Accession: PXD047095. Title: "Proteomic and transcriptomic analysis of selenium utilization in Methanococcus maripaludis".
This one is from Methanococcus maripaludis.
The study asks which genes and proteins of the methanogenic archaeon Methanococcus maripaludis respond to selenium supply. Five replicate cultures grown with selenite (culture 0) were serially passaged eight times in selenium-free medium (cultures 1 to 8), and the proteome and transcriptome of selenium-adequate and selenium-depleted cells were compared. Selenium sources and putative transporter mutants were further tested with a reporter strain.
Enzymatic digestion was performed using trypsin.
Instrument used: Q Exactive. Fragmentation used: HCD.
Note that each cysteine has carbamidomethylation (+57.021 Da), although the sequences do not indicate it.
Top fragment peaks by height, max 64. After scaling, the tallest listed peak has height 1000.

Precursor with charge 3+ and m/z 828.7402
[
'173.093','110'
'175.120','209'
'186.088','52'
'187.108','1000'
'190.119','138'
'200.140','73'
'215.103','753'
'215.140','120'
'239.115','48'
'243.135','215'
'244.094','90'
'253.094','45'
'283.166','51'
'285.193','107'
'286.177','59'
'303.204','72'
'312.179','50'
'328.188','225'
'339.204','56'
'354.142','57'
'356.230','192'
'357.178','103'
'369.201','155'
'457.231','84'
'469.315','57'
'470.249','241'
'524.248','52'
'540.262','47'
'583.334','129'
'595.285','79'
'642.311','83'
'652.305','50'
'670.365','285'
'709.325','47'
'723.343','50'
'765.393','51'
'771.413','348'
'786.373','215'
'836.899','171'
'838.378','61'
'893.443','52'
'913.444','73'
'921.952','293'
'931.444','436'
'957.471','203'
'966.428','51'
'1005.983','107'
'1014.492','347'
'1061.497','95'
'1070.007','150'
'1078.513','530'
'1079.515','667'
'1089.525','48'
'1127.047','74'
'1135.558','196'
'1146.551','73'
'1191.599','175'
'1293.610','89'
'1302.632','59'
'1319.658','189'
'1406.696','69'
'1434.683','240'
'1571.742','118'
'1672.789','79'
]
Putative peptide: DVLENAGLTHDQIFCTSLTGHR
Conf.: 0.99
Elemental formula: C105H166N32O36S
Precursor error: +5.0 ppm
Share of listed intensity explained: 85%
Backbone bonds with an ion: 20 of 21
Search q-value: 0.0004
Protein: TIR domain-containing protein (MMJJ_05000, A0A2L1C996)
Taxon: Methanococcus maripaludis
Observed mass: 2483.199 Da
Residues the ladder does not order: D1-V2
Interpreted peaks:
175.12 y_1
312.18 y_2
369.20 y_3
470.25 y_4
583.33 y_5
670.37 y_6
771.41 y_7
931.44 y_8
1078.51 y_9
1191.60 y_10
1319.66 y_11
1434.68 y_12
1571.74 y_13
786.37 y_13^2
1672.79 y_14
836.90 y_14^2
893.44 y_15^2
921.95 y_16^2
957.47 y_17^2
1014.49 y_18^2
1135.56 y_20^2
215.10 b_2
328.19 b_3
457.23 b_4
642.31 b_6
1293.61 b_12
1406.70 b_13
283.17 y_5-18^2
1302.63 y_11-17
709.33 y_12-17^2
1005.98 y_18-17^2
1070.01 y_19-18^2
1127.05 y_20-17^2
1146.55 b_21-18^2
187.11 a_2
186.09 internal NA
215.14 internal LT
239.12 internal TH
243.14 internal LE
244.09 internal EN
253.09 internal HD
354.14 internal THD
357.18 internal LEN
1079.52 y_9 isotope